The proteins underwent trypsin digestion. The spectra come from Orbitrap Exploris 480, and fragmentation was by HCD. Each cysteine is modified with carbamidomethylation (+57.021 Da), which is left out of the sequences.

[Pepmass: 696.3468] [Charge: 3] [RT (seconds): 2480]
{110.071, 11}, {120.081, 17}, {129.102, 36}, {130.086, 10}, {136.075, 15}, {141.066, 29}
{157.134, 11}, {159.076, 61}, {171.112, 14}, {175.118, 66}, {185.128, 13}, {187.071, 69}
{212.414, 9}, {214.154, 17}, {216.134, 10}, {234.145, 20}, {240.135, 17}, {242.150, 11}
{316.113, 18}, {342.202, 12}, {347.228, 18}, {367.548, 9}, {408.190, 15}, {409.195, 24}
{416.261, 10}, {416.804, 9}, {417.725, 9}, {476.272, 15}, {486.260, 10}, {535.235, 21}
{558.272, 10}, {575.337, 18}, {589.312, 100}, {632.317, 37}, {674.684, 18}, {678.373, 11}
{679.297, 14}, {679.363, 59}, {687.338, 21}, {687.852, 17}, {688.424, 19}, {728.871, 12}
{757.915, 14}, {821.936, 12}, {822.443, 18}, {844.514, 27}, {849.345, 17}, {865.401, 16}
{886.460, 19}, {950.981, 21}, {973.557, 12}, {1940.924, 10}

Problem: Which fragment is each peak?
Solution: 234.145 (y2), 347.228 (y3), 476.272 (y4), 575.337 (y5), 688.424 (y6), 844.514 (y8), 973.557 (y9), 821.936 (y14(2+)), 886.460 (y15(2+)), 950.981 (y16(2+)), 187.071 (b2), 316.113 (b3), 1940.924 (b17), 129.102 (y1-18), 130.086 (y1-17), 216.134 (y2-18), 159.076 (a2), 342.202 (IVE internal), 822.443 (y14(2+)+i)

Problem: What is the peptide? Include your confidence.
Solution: GEEEEQRQQEGVIVELSK, 0.99

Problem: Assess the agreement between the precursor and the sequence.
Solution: The error is +0.3 ppm, given a calculated m/z of 696.3466.

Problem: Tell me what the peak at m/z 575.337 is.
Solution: At m/z 575.337 the ion is y5, which denotes the last 5 residues (VELSK), charge 1+.

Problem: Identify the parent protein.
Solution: Beta-conglycinin beta subunit 1 (CG-4, P25974, Glycine max), residues 198 to 215; the same sequence is also encoded elsewhere (other genes: 5).

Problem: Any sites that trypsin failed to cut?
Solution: Uncut after R7; total 1.